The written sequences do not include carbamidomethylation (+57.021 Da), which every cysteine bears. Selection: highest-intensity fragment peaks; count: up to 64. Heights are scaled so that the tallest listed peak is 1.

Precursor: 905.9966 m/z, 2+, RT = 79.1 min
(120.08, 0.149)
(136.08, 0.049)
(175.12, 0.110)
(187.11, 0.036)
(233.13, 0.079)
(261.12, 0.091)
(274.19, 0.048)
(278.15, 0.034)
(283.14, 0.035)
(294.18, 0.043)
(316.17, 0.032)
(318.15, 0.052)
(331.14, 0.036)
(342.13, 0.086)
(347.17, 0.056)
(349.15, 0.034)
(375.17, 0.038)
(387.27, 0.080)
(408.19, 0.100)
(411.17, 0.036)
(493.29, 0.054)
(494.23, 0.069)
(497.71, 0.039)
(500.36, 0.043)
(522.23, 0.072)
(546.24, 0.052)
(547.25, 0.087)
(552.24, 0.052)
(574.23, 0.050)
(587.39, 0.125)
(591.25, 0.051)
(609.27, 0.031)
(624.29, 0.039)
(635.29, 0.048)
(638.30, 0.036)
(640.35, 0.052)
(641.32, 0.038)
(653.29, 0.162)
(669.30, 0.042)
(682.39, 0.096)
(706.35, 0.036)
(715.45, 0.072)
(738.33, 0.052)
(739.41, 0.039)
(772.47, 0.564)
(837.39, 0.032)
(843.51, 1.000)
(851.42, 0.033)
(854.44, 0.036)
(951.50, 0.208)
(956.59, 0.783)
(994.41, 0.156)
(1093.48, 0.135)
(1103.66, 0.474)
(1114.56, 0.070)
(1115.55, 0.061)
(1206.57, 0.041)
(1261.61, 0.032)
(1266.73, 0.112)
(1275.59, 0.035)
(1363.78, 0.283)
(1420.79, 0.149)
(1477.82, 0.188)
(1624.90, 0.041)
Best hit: VSFGGPYFIAGQSLLVR
How sure: very strong
Modified residues: none
Formula: C86H131N21O22
Monoisotopic mass: 1809.9778 Da
Precursor mass error: +0.5 ppm
Bond coverage: 15 of 16
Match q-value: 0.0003
Annotated peaks: 843.51 is y8, 956.59 is y9, 772.47 is y7, 1103.66 is y10, 1363.78 is y12, 1477.82 is y14, 120.08 is immonium F, 1420.79 is y13, 587.39 is y5, 1266.73 is y11, 175.12 is y1, 408.19 is PYF internal, 682.39 is y12++, 261.12 is PY internal, 387.27 is y3, 233.13 is PY-CO internal, 715.45 is y6, 318.15 is GPY internal, 136.08 is immonium Y, 274.19 is y2, 500.36 is y4, 1624.90 is y15, 739.41 is y14++, 375.17 is GGPY internal, 187.11 is b2, 349.15 is SFGG internal, 837.39 is b8-H2O, 316.17 is b3-H2O

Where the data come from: The digest was prepared with trypsin. Run on Q Exactive, fragmented with HCD.